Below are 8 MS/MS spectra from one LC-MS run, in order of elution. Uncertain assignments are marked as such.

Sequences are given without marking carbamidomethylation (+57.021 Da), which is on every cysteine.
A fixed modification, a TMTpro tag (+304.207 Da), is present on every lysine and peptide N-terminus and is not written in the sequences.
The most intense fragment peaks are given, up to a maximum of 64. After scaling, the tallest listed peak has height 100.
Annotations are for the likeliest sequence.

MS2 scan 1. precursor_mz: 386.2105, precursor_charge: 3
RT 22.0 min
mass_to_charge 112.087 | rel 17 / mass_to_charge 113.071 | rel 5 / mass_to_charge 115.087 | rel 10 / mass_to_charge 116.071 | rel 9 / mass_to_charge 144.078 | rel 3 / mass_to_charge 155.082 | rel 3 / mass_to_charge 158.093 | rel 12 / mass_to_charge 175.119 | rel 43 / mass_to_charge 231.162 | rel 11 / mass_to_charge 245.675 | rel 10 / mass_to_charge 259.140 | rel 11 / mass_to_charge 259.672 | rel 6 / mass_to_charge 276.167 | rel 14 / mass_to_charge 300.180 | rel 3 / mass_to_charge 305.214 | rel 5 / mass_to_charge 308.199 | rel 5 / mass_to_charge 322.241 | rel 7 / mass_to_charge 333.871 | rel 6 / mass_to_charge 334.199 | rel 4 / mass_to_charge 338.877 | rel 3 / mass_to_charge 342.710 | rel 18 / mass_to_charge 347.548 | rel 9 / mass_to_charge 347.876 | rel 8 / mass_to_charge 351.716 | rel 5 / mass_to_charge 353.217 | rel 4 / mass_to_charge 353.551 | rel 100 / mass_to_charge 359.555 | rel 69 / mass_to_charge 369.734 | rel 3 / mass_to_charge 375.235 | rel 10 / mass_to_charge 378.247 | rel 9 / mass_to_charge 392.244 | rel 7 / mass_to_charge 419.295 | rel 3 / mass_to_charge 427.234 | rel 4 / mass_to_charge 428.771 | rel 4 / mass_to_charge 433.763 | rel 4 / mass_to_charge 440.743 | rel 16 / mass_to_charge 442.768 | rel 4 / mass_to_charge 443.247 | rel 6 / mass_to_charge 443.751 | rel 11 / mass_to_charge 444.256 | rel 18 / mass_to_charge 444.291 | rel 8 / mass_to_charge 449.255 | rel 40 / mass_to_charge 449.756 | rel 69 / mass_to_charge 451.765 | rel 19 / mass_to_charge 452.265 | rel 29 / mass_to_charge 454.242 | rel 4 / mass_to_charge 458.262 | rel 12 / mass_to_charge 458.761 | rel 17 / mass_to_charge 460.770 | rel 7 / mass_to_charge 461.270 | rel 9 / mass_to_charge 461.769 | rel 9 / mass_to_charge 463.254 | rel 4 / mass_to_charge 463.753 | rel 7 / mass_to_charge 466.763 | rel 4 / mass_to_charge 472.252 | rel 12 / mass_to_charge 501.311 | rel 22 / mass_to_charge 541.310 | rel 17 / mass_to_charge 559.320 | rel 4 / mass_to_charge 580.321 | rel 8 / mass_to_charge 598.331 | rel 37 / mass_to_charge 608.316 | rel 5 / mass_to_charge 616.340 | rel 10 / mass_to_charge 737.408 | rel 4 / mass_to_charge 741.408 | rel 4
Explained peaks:
- y1 +R, 175.119
- y2 +T, 276.167
- y3 +V, 375.235
- b1++ +R, 231.162
- b2++ +G, 259.672
- b3++ +P, 308.199
- y1-NH3, 158.093
- y2-NH3, 259.140
- y4-H3PO4, 444.256
- y5-H3PO4, 541.310
- y6-H3PO4, 598.331
- b2-NH3, 501.311
- b4-H3PO4++, 342.710
- b5-H3PO4++, 392.244
- b6-H3PO4++, 442.768
- prec-H3PO4+++, 353.551
- immonium R-NH3, 112.087
- intact tag, 305.214
Likeliest peptide: RGPS(ph)VTR, probability 0.98
Chemical formula: C39[13C]7H83N14[15N]2O16P
Error: +0.9 ppm
Explained intensity: 42%
Cleavages seen: 6 of 6
Taxon: Homo sapiens
Precursor neutral mass: 1155.610 Da

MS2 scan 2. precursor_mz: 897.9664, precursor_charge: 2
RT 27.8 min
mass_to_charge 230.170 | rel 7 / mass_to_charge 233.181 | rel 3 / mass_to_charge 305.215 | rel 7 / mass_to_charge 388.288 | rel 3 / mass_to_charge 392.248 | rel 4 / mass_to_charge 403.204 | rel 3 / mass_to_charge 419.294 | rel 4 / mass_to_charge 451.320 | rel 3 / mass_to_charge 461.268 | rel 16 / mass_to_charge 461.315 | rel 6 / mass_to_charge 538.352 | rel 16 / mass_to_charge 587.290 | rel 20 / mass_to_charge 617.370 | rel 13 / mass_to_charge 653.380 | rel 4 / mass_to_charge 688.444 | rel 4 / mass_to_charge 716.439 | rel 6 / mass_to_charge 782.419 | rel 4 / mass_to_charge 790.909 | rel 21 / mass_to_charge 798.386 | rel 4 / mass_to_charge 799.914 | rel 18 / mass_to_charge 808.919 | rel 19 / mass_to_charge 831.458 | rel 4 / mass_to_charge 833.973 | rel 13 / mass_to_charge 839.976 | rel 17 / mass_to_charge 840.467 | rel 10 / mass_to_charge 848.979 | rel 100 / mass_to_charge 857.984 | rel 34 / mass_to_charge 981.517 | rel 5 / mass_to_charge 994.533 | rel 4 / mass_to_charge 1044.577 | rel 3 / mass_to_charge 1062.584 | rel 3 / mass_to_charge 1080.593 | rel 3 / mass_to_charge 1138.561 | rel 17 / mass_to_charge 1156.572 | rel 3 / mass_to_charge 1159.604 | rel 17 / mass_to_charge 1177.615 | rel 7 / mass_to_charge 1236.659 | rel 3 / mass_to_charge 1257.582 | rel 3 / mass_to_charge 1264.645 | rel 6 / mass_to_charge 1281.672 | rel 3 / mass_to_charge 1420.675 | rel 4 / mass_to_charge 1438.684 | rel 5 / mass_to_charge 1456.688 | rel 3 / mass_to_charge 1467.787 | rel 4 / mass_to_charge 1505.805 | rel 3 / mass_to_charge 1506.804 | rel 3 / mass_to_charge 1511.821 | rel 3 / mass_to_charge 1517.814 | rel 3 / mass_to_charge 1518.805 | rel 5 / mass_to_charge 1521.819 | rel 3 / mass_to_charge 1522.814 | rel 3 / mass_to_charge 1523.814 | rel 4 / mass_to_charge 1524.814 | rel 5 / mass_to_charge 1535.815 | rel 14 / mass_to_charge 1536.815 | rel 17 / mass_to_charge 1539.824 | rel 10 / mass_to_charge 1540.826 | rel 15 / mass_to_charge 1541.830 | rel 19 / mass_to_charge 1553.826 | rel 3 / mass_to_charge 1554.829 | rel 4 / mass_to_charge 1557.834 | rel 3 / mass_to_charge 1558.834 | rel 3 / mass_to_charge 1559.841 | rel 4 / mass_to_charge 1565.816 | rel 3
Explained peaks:
- y1 +K, 451.320
- y2 +S, 538.352
- y3 +D, 653.380
- y4 +E, 782.419
- y6 +AQ, 981.517
- y7 +V, 1080.593
- b1 +R, 461.315
- b8, 1257.582
- y7-H2O, 1062.584
- b3-H3PO4, 617.370
- b4-H3PO4, 716.439
- b7-H3PO4, 1044.577
- b8-H3PO4, 1159.604
- prec-H3PO4++, 848.979
- intact tag, 305.215
Likeliest peptide: RSS(ph)VAQEDSK, probability 0.65; RS(ph)SVAQEDSK, probability 0.35
Localization is not certain.
Taxon: Homo sapiens
Precursor neutral mass: 1793.918 Da

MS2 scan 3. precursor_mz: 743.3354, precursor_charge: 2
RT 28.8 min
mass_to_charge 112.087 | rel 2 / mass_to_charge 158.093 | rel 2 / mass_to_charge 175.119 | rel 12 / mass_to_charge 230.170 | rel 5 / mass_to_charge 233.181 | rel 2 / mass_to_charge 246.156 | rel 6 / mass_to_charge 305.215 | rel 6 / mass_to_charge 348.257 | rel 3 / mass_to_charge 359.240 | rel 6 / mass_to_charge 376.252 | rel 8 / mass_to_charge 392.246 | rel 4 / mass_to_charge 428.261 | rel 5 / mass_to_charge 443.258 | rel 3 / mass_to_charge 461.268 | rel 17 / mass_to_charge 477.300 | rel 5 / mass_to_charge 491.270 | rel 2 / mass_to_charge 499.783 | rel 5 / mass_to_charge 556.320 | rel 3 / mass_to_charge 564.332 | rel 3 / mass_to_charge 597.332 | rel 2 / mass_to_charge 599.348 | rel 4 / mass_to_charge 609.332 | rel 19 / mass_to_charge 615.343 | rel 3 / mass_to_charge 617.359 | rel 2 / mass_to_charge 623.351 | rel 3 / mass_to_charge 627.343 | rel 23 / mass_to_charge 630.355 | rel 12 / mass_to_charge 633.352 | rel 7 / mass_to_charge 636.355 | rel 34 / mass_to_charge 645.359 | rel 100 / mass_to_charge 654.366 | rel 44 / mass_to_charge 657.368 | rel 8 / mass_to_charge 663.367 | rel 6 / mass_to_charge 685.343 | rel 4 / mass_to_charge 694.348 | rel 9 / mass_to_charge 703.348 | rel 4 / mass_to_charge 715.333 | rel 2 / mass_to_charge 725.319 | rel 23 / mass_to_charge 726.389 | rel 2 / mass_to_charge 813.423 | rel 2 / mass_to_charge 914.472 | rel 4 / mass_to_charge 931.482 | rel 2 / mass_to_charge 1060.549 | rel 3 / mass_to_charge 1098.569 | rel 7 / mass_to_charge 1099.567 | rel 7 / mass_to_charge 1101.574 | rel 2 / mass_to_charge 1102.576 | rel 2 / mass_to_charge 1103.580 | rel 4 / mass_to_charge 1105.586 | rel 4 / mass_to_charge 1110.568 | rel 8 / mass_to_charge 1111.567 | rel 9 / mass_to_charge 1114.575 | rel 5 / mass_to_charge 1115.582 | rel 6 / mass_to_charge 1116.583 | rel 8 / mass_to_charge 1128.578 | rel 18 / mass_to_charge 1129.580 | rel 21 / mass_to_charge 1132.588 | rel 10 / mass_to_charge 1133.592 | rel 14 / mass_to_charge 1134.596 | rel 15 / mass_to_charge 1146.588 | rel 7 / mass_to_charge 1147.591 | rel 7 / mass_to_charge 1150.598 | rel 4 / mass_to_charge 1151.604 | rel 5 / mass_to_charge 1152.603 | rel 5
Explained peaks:
- y1 +R, 175.119
- y2 +A, 246.156
- y3 +L, 359.240
- b1 +A, 376.252
- b2 +T, 477.300
- b3 +S, 564.332
- y1-NH3, 158.093
- y4-H3PO4, 428.261
- y5-H3PO4, 556.320
- y6-H3PO4, 657.368
- b4-H3PO4, 633.352
- a1, 348.257
- prec-H3PO4++, 694.348
- immonium R-NH3, 112.087
- intact tag, 305.215
Likeliest peptide: ATSS(ph)TQS(ph)LAR, probability 0.85
Chemical formula: C48[13C]7H99N15[15N]2O26P2
Error: -2.4 ppm
Explained intensity: 14%
Cleavages seen: 6 of 9
Taxon: Homo sapiens
Precursor neutral mass: 1484.656 Da

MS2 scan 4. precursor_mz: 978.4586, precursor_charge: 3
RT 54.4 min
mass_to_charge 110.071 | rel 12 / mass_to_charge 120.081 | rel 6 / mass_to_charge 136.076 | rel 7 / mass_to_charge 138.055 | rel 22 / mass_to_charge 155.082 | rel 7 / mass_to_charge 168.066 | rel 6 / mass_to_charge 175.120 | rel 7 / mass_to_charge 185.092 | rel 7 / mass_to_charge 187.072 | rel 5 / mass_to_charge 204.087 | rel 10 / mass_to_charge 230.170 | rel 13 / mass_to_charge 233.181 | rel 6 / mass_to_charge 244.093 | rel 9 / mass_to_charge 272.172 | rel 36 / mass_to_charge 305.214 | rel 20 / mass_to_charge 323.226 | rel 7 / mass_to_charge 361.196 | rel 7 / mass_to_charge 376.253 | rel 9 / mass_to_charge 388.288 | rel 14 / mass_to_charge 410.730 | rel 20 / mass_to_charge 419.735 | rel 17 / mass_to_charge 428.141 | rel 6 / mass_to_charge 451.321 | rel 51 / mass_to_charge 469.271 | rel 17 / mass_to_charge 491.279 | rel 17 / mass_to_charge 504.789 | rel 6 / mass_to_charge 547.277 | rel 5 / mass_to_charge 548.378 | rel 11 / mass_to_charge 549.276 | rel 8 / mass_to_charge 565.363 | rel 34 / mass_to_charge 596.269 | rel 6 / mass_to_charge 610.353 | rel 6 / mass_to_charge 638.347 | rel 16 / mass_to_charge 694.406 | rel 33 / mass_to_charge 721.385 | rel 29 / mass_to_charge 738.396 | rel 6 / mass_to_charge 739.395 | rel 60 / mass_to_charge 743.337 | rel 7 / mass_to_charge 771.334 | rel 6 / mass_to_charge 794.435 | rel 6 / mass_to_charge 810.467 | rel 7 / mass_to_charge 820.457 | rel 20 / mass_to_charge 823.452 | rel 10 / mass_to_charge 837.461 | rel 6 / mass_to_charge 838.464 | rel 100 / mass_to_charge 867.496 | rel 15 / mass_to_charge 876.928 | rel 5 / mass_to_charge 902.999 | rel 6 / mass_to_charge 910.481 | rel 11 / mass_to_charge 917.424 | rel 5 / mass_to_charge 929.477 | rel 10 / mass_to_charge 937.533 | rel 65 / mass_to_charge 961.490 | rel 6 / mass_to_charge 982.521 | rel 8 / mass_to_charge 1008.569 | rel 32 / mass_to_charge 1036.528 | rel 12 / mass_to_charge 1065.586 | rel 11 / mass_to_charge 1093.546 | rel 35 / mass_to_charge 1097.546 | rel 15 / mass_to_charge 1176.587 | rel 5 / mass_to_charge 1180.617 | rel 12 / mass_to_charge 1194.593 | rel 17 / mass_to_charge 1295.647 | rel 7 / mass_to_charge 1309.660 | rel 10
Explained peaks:
- y1 +K, 451.321
- y2 +N, 565.363
- y3 +E, 694.406
- y4 +E, 823.452
- y5 +S, 910.481
- y8++ +GGS(ph), 596.269
- b1 +A, 376.253
- b2 +D, 491.279
- b3 +F, 638.347
- b4 +T, 739.395
- b5 +V, 838.464
- b6 +V, 937.533
- b7 +A, 1008.569
- b8 +G, 1065.586
- b9 +D, 1180.617
- b10 +E, 1309.660
- y7-H3PO4, 1036.528
- y8-H3PO4, 1093.546
- y8-H3PO4++, 547.277
- y9-H3PO4, 1194.593
- y10-H3PO4, 1295.647
- b4-H2O, 721.385
- b5-H2O, 820.457
- a3, 610.353
- a5, 810.467
- internal EG, 187.072
- internal EN, 244.093
- immonium F, 120.081
- intact tag, 305.214
Likeliest peptide: ADFTVVAGDEGSSTTGGS(ph)SEENK, probability 0.90; ADFTVVAGDEGSSTTGGSS(ph)EENK, probability 0.05
Localization is not certain.
Chemical formula: C106[13C]14H192N27[15N]4O51P
Error: +2.3 ppm
Explained intensity: 65%
Cleavages seen: 16 of 22
Taxon: Homo sapiens
Precursor neutral mass: 2932.354 Da

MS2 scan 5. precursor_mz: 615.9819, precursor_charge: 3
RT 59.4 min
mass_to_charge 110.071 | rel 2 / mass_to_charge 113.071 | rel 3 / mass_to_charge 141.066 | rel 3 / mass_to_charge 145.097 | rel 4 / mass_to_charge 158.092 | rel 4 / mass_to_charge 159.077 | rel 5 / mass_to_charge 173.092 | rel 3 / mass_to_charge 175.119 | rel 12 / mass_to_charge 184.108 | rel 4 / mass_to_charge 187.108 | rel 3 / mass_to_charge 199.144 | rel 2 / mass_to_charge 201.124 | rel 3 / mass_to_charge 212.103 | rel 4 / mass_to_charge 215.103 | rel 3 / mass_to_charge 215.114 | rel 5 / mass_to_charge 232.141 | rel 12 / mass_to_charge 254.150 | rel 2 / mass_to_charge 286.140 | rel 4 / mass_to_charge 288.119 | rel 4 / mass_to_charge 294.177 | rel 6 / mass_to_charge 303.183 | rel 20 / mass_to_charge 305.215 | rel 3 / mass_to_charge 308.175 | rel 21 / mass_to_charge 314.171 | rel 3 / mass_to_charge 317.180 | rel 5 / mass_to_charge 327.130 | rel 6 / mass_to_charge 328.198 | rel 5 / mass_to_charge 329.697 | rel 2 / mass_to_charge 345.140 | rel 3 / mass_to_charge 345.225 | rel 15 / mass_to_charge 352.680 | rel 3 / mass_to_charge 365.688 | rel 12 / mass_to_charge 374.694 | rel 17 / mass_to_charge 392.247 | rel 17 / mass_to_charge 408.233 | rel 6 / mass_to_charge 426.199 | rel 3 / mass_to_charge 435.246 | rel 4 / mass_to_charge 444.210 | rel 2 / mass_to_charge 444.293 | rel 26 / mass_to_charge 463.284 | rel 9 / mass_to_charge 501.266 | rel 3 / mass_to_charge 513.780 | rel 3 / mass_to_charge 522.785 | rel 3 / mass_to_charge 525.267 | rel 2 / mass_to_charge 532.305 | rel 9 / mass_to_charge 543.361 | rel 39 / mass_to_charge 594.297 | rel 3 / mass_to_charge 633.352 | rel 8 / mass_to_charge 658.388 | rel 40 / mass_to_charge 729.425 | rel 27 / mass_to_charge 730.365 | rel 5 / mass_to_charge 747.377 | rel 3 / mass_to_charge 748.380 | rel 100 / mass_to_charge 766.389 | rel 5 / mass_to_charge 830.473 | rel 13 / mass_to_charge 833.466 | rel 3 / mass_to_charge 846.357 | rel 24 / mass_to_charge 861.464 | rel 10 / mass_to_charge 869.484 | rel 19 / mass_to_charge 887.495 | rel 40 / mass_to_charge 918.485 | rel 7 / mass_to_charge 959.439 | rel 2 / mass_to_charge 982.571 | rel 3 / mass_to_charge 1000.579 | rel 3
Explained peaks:
- y1 +R, 175.119
- y2 +G, 232.141
- y3 +L, 345.225
- y4 +V, 444.293
- y5 +V, 543.361
- y6 +D, 658.388
- y6++, 329.697
- y7 +A, 729.425
- y8 +T, 830.473
- y9 +G, 887.495
- y10 +L, 1000.579
- b1 +S, 392.247
- b2 +A, 463.284
- b5 +S(ph)TD, 846.357
- b6 +L, 959.439
- y1-NH3, 158.092
- y2-NH3, 215.114
- y3-NH3, 328.198
- y9-H2O, 869.484
- y9-H2O++, 435.246
- y10-H2O, 982.571
- b3-H3PO4, 532.305
- b4-H3PO4, 633.352
- b5-H3PO4, 748.380
- b6-H3PO4, 861.464
- b7-H3PO4, 918.485
- internal GT-H2O, 141.066
- internal TA-CO, 145.097
- internal GT, 159.077
- internal TA, 173.092
- internal DV-CO, 187.108
- internal VV, 199.144
- internal DV, 215.103
- internal DLG, 286.140
- internal TAD, 288.119
- internal DVV, 314.171
- internal GTAD, 345.140
- intact tag, 305.215
Likeliest peptide: SAS(ph)TDLGTADVVLGR, probability 0.85; SAST(ph)DLGTADVVLGR, probability 0.15
Localization is not certain.
Chemical formula: C68[13C]7H130N19[15N]2O30P
Error: +1.8 ppm
Explained intensity: 77%
Cleavages seen: 12 of 14
Taxon: Homo sapiens
Precursor neutral mass: 1844.924 Da

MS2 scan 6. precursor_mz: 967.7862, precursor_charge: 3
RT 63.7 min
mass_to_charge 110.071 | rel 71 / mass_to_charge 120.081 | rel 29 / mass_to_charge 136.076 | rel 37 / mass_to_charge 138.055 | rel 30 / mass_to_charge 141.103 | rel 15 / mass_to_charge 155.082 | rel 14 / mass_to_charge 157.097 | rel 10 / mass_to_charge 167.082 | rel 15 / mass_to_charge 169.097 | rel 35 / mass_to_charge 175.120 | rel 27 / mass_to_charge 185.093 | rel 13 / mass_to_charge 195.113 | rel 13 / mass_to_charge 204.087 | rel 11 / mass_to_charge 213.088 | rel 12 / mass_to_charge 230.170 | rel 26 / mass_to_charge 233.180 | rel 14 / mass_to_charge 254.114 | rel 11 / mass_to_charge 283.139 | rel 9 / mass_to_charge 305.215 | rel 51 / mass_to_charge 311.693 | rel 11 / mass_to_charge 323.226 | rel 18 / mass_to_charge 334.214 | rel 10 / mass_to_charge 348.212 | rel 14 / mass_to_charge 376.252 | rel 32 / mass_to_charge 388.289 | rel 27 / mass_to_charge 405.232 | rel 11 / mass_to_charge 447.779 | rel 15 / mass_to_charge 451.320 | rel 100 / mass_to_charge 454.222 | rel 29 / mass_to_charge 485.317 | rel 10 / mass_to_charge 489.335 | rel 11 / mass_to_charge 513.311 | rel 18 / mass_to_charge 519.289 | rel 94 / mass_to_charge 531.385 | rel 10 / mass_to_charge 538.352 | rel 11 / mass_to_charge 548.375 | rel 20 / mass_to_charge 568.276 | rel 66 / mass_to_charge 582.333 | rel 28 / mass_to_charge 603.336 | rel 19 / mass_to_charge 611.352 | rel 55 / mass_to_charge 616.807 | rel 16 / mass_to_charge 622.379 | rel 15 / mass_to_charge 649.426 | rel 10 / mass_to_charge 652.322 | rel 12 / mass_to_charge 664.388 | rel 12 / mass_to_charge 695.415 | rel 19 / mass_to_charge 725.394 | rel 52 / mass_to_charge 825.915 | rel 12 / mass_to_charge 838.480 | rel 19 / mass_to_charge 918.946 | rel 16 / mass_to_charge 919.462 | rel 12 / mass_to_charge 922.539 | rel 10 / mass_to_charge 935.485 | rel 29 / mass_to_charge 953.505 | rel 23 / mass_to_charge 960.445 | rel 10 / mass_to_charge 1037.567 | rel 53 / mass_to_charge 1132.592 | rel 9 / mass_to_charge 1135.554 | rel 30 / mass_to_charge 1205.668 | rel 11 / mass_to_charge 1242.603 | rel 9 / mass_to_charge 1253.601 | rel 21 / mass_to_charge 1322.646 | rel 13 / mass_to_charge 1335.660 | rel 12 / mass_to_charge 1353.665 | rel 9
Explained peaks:
- y1 +K, 451.320
- y2 +C, 611.352
- y3 +N, 725.394
- y4 +L, 838.480
- y5 +D, 953.505
- b1 +A, 376.252
- b2 +H, 513.311
- b6++, 454.222
- b8 +LD, 1135.554
- b8++, 568.276
- b9++ +P, 616.807
- b10++ +A, 652.322
- y9-H3PO4, 1353.665
- b3-H3PO4, 582.333
- b4-H3PO4, 695.415
- b4-H3PO4++, 348.212
- b6-H3PO4++, 405.232
- b7-H3PO4, 922.539
- b8-H3PO4, 1037.567
- b8-H3PO4++, 519.289
- b10-H3PO4, 1205.668
- b10-H3PO4++, 603.336
- a2, 485.317
- internal PA-CO, 141.103
- internal PA, 169.097
- internal DP-CO, 185.093
- internal DP, 213.088
- immonium H, 110.071
- immonium F, 120.081
- intact tag, 305.215
Likeliest peptide: AHS(ph)LGGLDPAFTS(ph)TEDLNCK, probability 0.50; AHS(ph)LGGLDPAFTST(ph)EDLNCK, probability 0.25; AHS(ph)LGGLDPAFT(ph)STEDLNCK, probability 0.20
Localization is not certain.
Taxon: Homo sapiens
Precursor neutral mass: 2900.337 Da

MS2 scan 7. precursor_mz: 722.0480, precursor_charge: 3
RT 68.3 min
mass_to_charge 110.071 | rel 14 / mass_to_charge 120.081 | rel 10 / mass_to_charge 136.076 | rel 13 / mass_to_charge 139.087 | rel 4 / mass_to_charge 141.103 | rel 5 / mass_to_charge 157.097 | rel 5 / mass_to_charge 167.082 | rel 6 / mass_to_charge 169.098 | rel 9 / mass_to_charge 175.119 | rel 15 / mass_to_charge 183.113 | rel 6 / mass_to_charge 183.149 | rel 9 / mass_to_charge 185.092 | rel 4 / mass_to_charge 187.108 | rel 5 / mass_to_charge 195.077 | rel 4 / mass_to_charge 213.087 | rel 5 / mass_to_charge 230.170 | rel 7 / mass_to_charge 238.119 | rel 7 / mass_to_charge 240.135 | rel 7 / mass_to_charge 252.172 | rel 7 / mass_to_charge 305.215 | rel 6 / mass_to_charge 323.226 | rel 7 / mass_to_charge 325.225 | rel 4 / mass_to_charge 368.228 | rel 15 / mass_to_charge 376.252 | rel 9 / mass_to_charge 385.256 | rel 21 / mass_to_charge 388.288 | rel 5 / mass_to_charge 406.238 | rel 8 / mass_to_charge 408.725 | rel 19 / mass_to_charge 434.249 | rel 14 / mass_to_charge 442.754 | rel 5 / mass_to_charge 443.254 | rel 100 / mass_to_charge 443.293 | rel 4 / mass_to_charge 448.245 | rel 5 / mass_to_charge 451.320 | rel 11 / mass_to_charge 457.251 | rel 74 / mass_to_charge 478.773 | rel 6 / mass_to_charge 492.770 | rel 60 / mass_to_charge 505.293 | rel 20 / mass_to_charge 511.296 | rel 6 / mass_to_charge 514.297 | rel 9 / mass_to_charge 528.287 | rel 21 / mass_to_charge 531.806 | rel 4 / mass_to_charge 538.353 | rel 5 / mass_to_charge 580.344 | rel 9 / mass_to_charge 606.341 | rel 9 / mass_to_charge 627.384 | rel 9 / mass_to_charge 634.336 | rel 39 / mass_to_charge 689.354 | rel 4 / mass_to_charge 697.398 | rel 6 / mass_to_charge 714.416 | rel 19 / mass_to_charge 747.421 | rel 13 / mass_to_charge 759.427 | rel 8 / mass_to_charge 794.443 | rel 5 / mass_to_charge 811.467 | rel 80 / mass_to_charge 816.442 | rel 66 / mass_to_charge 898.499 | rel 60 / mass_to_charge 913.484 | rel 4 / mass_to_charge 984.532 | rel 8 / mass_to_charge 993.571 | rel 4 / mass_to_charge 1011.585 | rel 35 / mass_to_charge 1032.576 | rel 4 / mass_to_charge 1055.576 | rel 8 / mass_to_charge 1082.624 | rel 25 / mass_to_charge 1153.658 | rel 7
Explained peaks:
- y1 +R, 175.119
- y3 +PI, 385.256
- y4 +E, 514.297
- y5 +L, 627.384
- y6 +S, 714.416
- y7 +P, 811.467
- y7++, 406.238
- y8 +S, 898.499
- y9 +L, 1011.585
- y10 +A, 1082.624
- y11 +A, 1153.658
- b1 +A, 376.252
- b2 +E, 505.293
- b3 +E, 634.336
- b4 +L, 747.421
- y3-NH3, 368.228
- y7-NH3, 794.443
- y9-H2O, 993.571
- b5-H3PO4, 816.442
- b7-H3PO4, 984.532
- b8-H3PO4, 1055.576
- a3, 606.341
- internal PA-CO, 141.103
- internal SP-CO, 157.097
- internal SP-H2O, 167.082
- internal PA, 169.098
- internal SP, 185.092
- internal PAA, 240.135
- intact tag, 305.215
Likeliest peptide: AEELS(ph)PAALSPSLEPIR, probability 0.99
Chemical formula: C86[13C]7H156N21[15N]2O33P
Error: +3.4 ppm
Explained intensity: 53%
Cleavages seen: 14 of 16
Taxon: Homo sapiens
Precursor neutral mass: 2163.122 Da

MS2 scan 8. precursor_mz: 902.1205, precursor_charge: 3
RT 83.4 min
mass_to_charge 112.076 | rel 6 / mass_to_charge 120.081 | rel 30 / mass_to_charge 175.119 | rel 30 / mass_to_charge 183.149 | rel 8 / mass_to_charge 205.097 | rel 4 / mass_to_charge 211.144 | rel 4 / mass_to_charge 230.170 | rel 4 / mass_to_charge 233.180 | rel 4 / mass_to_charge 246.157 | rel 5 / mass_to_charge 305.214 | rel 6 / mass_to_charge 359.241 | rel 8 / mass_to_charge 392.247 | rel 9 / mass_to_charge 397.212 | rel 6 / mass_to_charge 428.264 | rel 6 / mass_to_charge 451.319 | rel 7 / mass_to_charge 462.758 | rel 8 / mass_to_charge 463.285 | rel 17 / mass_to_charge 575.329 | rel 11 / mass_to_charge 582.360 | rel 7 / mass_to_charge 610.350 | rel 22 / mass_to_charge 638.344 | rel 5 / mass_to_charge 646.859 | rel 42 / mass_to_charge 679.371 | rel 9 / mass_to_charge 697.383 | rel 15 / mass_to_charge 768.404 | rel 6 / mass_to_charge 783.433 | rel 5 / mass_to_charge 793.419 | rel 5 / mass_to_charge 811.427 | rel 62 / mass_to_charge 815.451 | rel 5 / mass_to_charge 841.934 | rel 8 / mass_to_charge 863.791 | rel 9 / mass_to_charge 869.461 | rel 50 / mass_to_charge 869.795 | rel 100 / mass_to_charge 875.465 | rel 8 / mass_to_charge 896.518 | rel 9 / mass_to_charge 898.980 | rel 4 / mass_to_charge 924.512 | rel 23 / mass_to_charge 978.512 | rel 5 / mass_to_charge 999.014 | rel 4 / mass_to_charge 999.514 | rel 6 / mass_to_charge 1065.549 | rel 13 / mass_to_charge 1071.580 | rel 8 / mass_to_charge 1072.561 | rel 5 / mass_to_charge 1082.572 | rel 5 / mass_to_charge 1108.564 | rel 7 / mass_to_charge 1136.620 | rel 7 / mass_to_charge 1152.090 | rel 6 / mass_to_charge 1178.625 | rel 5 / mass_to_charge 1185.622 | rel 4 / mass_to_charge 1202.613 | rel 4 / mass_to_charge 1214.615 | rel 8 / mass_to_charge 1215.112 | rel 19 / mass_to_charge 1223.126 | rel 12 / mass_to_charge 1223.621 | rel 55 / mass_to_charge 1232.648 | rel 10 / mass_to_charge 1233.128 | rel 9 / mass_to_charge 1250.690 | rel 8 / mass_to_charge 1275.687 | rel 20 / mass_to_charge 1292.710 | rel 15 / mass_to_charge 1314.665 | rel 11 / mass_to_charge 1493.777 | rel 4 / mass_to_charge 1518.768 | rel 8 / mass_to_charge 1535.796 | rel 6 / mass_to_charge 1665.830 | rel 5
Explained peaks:
- y1 +R, 175.119
- y2 +A, 246.157
- y3 +L, 359.241
- b1 +S, 392.247
- b2 +A, 463.285
- b3 +F, 610.350
- b4 +S, 697.383
- b5 +N, 811.427
- b6 +L, 924.512
- b7 +F, 1071.580
- b9 +GG, 1185.622
- b10 +E, 1314.665
- y4-H3PO4, 428.264
- y5-H3PO4, 575.329
- y9-H3PO4, 1082.572
- y11-H3PO4, 1292.710
- y11-H3PO4++, 646.859
- y14-H3PO4, 1535.796
- y14-H3PO4++, 768.404
- y15-H3PO4++, 841.934
- y18-H3PO4++, 999.014
- b4-H2O, 679.371
- b5-H2O, 793.419
- a3, 582.360
- a5, 783.433
- a6, 896.518
- prec-H3PO4+++, 869.461
- internal PL-CO, 183.149
- internal FG, 205.097
- internal PL, 211.144
- immonium F, 120.081
- intact tag, 305.214
- prec-H3PO4+++ isotope, 869.795
- y18-H3PO4++ isotope, 999.514
Likeliest peptide: SAFSNLFGGEPLSYTRFS(ph)LAR, probability 0.95
Chemical formula: C114[13C]7H184N29[15N]2O37P
Error: +0.5 ppm
Explained intensity: 67%
Cleavages seen: 12 of 20
Taxon: Homo sapiens
Precursor neutral mass: 2703.340 Da

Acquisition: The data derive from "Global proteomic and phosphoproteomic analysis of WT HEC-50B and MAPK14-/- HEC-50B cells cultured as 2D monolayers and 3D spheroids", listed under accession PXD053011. Sample origin: Homo sapiens. The study asks how 3D spheroid culture, which mimics malignant peritoneal effusion, changes the proteome and phosphoproteome of high grade endometrial carcinoma cells, and whether the kinase MAPK14 (p38a) is needed for these changes. Wild type and MAPK14 knockout HEC-50B cells were grown as 2D monolayers or 3D spheroids for 12 days in biological triplicate, then TMTpro 16plex labelled and pooled. These runs are the phosphopeptide-enriched fractions of the pooled plex. Protein digestion was performed with trypsin. Instrument: Orbitrap Exploris 480 (fragmentation by HCD).